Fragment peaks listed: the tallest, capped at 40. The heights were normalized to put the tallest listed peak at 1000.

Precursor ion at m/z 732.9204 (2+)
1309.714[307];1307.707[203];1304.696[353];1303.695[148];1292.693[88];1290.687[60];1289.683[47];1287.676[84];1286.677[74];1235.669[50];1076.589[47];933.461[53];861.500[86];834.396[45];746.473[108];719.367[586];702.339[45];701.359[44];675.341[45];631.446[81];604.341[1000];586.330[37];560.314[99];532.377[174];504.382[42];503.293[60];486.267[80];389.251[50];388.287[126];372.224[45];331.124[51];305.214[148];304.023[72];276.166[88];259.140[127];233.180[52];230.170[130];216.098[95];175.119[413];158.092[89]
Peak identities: 175.119 y1 +R, 276.166 y2 +T, 389.251 y3 +I, 503.293 y4 +N, 604.341 y5 +T, 719.367 y6 +D, 834.396 y7 +D, 933.461 y8 +V, 532.377 b2 +[TMTpro]-KV, 631.446 b3 +V, 746.473 b4 +D, 861.500 b5 +D, 1076.589 b7 +TN, 158.092 y1-NH3, 259.140 y2-NH3, 372.224 y3-NH3, 486.267 y4-NH3, 586.330 y5-H2O, 701.359 y6-H2O, 702.339 y6-NH3, 504.382 a2, 216.098 TN internal, 331.124 DTN internal, 305.214 cleaved tag
Candidates:
- [TMTpro]-KVVDDTNITR (90%)
- K[TMTpro]VVDDTNITR (5%)
The doubt is over which residue is modified.
PTMs: a TMTpro tag on the N-terminus
Intensity explained: 65%
Cleavages seen: 8 of 9
From protein: Keratin, type I cytoskeletal 18 (Krt18, Q5BJY9)
Protein's organism: Rattus norvegicus
Order taken from the database: K1-V2

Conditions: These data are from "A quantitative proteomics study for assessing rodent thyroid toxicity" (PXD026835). This sample is of Rattus norvegicus origin. Conditions of this sample: strain: Wistar (RjHan:WI), male; material: liver; fraction: 2. The peptides result from digestion with trypsin. The instrument in this experiment was Q Exactive HF; ions were fragmented by HCD.